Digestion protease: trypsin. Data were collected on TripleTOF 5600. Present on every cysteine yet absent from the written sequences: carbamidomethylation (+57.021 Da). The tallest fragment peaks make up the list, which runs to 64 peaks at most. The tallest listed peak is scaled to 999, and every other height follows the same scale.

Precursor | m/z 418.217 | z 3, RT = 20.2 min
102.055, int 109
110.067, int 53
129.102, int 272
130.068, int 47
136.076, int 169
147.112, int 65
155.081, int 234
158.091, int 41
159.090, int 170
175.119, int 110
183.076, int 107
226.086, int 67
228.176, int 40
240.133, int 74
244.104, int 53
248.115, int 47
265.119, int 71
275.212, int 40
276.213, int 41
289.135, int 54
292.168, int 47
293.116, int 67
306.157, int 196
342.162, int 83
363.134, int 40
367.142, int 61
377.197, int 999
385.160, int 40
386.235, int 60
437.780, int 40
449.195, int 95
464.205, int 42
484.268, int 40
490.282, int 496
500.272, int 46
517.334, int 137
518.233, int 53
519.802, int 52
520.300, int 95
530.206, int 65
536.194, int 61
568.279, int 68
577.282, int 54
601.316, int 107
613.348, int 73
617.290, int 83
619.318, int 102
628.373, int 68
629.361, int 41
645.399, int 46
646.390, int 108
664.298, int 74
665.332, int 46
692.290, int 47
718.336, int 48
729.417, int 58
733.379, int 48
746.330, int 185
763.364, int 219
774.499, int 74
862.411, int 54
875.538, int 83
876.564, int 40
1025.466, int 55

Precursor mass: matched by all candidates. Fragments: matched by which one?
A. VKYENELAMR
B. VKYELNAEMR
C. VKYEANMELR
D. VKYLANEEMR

Candidate A. The b and y ion matches total 10 for A, 6 for B, 5 for C and 5 for D.

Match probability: 0.99
Peaks accounted for:
y1	175.12
y2	306.16
y3	377.20
y4	490.28
y5	619.32
y6	733.38
y7	862.41
y8	1025.47
y9 2+	577.28
b6	763.36
y1-NH3	158.09
y2-NH3	289.14
y5-H2O	601.32
y9-H2O 2+	568.28
b5-NH3	617.29
b6-NH3	746.33
internal YE-CO	265.12
internal KY	292.17
internal YE	293.12
Imm-E	102.06
Imm-Y	136.08